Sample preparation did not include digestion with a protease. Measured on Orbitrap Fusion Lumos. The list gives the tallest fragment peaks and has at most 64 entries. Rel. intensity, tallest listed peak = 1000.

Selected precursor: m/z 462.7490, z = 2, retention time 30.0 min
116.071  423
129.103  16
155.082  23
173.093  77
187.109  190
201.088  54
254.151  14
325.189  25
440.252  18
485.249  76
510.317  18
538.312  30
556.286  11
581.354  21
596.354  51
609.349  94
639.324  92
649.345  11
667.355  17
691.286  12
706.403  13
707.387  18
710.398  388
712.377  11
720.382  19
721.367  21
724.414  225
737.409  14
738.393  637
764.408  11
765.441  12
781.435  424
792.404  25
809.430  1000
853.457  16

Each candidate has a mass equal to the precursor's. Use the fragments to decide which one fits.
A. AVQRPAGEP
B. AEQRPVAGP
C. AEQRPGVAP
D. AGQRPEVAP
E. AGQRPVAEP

The peptide is AEQRPGVAP (C).

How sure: 99%
Identified fragments:
116.07  y1
155.08  internal PG
173.09  a2
187.11  y2
201.09  b2
254.15  internal PGV
325.19  y4-H2O
440.25  y5
485.25  b4
596.35  y6
639.32  b6
707.39  y7-NH3
710.40  a7
720.38  b7-H2O
721.37  b7-NH3
724.41  y7
738.39  b7
781.44  a8
792.40  b8-NH3
809.43  b8
853.46  y8